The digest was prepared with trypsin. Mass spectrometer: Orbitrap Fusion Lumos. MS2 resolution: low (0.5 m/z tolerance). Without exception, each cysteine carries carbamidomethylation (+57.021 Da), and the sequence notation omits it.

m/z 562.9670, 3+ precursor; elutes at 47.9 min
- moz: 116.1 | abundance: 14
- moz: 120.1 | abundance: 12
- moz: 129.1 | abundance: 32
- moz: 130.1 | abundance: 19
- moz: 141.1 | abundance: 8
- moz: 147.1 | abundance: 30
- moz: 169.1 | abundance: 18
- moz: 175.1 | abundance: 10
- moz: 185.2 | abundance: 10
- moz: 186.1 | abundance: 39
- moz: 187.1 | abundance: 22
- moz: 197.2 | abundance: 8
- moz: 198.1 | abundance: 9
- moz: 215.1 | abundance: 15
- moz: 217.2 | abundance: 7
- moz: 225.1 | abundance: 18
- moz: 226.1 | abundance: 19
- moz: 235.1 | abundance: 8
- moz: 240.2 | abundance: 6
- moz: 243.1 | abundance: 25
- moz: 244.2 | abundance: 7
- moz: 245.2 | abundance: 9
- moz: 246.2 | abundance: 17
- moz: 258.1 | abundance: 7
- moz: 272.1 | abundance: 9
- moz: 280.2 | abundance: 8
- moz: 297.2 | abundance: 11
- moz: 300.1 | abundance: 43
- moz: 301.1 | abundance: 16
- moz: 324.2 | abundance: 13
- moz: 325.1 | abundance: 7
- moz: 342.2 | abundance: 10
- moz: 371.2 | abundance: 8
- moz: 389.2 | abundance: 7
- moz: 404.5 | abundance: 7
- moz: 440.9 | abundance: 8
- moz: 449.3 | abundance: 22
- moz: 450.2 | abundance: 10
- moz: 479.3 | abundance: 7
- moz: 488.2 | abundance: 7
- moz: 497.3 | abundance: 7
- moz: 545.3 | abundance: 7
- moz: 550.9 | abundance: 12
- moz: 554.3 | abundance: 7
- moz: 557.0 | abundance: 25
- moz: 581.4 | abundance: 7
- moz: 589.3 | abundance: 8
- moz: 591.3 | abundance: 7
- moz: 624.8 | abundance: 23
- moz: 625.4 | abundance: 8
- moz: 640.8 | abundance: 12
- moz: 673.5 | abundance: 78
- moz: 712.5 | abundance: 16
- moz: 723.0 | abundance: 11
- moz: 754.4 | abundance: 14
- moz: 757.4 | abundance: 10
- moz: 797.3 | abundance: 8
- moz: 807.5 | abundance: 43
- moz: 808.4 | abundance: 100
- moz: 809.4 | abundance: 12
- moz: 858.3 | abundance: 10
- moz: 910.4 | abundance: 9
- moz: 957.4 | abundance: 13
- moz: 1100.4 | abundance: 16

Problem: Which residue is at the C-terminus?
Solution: K, lysine.

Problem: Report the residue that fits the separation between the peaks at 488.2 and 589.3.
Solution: Here the gap is 101.1, a match for threonine (T) with its residue mass of 101.0.

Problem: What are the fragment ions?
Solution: 673.5 y12(2+) or b6, 129.1 y1-H2O, 147.1 y1, 243.1 b2, 624.8 y11(2+), 226.1 b2-NH3, 225.1 b2-H2O, 246.2 y2, 712.5 b13-H2O(2+), 215.1 a2, 324.2 b3-H2O, 120.1 imm F, 640.8 b12-H2O(2+), 723.0 y13(2+), 858.3 y8, 342.2 b3, 371.2 y3-H2O, 589.3 y5, 389.2 y3, 581.4 y10(2+), 488.2 y4, 591.3 b11-H2O(2+)

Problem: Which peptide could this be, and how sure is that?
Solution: {"QNVPSFRPGDTVE(me)VK": "90%"}

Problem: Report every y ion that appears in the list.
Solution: y1, y2, y3, y4, y5, y8, y10, y11 and y13.